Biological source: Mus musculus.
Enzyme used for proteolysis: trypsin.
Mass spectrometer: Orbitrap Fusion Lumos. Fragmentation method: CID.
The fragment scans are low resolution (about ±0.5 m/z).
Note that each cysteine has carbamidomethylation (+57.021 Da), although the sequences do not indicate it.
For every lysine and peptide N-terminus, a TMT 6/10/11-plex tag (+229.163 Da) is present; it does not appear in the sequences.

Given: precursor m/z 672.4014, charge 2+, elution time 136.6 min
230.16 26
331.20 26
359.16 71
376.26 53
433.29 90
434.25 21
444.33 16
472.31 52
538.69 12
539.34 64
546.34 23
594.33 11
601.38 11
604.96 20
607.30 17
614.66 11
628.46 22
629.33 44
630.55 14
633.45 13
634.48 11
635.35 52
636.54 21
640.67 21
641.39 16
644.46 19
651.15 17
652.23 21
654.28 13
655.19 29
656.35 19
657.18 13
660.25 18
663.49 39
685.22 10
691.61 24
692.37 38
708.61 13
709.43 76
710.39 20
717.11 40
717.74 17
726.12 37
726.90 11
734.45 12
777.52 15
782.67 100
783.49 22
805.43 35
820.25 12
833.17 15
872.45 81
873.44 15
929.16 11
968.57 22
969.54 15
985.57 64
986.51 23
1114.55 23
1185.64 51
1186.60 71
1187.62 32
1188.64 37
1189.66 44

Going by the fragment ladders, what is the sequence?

Charge 2+ and m/z 672.4014 put the neutral mass of the precursor at 1342.788 Da.

y series (read from the C-terminus; start 19.018, water plus a proton):
y1 376.26: +357.24 = K(+229.16)
y2 539.34: +163.08 = Y
y4 709.43: +170.09 = a gap that could be A + V, or G + L/I
y5 872.45: +163.02 = Y
y6 985.57: +113.12 = L/I
Gap from the last y ion to MH+: 358.23 = E with the terminal +229.16

Starting from a proton (1.007), the b series reads from the N-terminus:
b1 359.16: +358.15 = E with the terminal +229.16
b2 472.31: +113.15 = L/I
b3 635.35: +163.04 = Y
b4 692.37: +57.02 = G
b5 805.43: +113.06 = L/I
Final b -> MH+ less water: 520.35 = a gap that could be K(+229.16) + Y

The assignment is ELYGLYK, and calculation gives its mass as 1342.790 Da. The ladders do not distinguish L from I.

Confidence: 99%
Explained peaks: y1 = 376.26, y2 = 539.34, y4 = 709.43, y5 = 872.45, y6 = 985.57, b1 = 359.16, b2 = 472.31, b3 = 635.35, b4 = 692.37, b5 = 805.43, a1 = 331.20, a2 = 444.33, a3 = 607.30, b6 or y6-17 = 968.57, precursor-18(2+) = 663.49, b3+i = 636.54, y4+i = 710.39, y5+i = 873.44, y6+i = 986.51